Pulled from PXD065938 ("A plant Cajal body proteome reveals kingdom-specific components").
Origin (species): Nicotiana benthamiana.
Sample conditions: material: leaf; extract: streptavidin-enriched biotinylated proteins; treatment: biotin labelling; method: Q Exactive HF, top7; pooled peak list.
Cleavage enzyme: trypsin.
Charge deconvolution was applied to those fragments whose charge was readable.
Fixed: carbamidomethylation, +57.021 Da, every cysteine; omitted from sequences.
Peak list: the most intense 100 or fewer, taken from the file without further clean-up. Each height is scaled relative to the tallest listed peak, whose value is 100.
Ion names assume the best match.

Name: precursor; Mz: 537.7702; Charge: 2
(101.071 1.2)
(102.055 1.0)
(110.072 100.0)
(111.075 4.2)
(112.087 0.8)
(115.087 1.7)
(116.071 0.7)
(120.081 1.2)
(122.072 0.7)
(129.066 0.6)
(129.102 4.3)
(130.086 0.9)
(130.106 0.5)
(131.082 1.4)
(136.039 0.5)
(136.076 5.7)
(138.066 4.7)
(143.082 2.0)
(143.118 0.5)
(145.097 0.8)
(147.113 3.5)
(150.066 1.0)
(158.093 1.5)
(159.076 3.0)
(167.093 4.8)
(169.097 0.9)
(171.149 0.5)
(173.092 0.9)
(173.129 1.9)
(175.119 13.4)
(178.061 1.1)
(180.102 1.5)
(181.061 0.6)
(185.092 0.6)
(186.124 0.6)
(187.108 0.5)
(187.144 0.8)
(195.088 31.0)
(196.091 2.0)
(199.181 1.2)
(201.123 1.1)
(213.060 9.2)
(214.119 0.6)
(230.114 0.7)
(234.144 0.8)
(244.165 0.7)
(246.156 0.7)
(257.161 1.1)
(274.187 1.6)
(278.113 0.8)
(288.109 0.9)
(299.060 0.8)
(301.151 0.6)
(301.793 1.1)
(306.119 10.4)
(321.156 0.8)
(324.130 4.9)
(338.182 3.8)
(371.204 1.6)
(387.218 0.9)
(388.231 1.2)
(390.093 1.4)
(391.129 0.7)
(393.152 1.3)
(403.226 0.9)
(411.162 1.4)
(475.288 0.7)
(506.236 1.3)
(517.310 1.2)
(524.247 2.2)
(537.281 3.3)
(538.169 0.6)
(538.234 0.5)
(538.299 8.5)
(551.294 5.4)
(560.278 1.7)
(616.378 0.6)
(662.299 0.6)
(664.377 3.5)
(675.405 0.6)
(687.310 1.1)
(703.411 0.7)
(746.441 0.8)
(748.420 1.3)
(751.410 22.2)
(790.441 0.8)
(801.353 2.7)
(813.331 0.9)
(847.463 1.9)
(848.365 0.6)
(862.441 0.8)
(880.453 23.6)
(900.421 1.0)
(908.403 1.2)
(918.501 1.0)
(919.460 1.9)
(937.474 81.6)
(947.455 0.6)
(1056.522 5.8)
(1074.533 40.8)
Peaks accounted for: 175.12 = y1, 274.19 = y2, 388.23 = y3, 551.29 = y4, 664.38 = y5, 751.41 = y6, 880.45 = y7, 937.47 = y8, 195.09 = b2, 324.13 = b3, 411.16 = b4, 524.25 = b5, 687.31 = b6, 801.35 = b7, 900.42 = b8, 158.09 = y1-NH3, 257.16 = y2-NH3, 371.20 = y3-NH3, 862.44 = y7-H2O, 919.46 = y8-H2O, 306.12 = b3-H2O, 393.15 = b4-H2O, 506.24 = b5-H2O, 167.09 = a2, 1074.53 = prec, 173.13 = internal-SL-CO, 186.12 = internal-NV-CO, 201.12 = internal-SL, 214.12 = internal-NV, 278.11 = internal-YN, 102.06 = Imm-E, 110.07 = Imm-H, 112.09 = Imm-R-NH3, 136.08 = Imm-Y, 111.08 = Imm-H M+1, 196.09 = b2 M+1
Putative IDs:
1) HGESLYNVR, probability 0.99
Modifications: none
Elemental formula: C46H71N15O15
Calculated mass: 1073.5254 Da
Cleavages seen: 8 of 8
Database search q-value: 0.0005
Neutral mass: 1073.526 Da